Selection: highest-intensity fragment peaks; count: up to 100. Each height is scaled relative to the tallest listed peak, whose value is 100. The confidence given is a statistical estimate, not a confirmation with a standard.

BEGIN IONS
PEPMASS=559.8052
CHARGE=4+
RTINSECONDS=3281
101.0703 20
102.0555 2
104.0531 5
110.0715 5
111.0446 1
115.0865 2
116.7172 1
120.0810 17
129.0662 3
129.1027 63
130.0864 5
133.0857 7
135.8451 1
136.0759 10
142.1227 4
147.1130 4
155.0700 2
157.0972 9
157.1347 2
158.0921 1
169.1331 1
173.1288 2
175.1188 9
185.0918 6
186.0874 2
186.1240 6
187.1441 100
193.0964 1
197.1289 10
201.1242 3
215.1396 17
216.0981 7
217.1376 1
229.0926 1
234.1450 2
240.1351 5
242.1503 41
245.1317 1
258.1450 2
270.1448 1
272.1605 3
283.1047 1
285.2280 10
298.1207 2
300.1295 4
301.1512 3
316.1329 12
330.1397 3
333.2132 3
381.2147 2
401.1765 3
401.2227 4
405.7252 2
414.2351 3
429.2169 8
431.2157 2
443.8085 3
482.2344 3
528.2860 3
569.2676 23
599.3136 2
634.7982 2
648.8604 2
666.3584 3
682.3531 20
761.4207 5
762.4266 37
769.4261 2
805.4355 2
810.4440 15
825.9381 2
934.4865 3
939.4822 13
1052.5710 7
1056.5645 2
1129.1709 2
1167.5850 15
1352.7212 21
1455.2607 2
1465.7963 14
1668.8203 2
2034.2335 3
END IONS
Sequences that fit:
1. TLGVTNNAIGKDIEKLSSGYR (0.99)
Modifications: none | Molecular formula: C96H162N28O33 | Monoisotopic mass: 2235.1859 Da | Matched intensity: 67% | Cleavages seen: 13 of 20 | Stretches of unproven order: T1-L2, V4-N6, N7-A8, G10-K11, S18-Y20
Annotated peaks:
m/z 175.12: y1
m/z 482.23: y4
m/z 569.27: y5
m/z 682.35: y6
m/z 810.44: y7
m/z 405.73: y7++
m/z 939.48: y8
m/z 1052.57: y9
m/z 1167.59: y10
m/z 1352.72: y12
m/z 1465.80: y13
m/z 825.94: y15++
m/z 215.14: b2
m/z 272.16: b3
m/z 158.09: y1-NH3
m/z 197.13: b2-H2O
m/z 187.14: a2
m/z 129.10: GV-CO internal
m/z 157.10: GV internal
m/z 173.13: VT-CO internal
m/z 186.09: NA internal
m/z 186.12: GK internal
m/z 201.12: VT internal
m/z 216.10: TN internal
m/z 229.09: NN internal
m/z 240.14: EK-H2O internal
m/z 242.15: AIG internal
m/z 258.15: EK internal
m/z 300.13: NNA internal
m/z 301.15: GKD internal
m/z 330.14: TNN internal
m/z 401.18: TNNA internal
m/z 414.24: IGKD internal
m/z 102.06: imm. E
m/z 136.08: imm. Y

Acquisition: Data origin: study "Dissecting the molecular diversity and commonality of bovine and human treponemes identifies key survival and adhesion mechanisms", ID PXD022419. The sample: material: cell pellet. The protein sample was treated with trypsin for digestion. What were the spectra measured on? Q Exactive.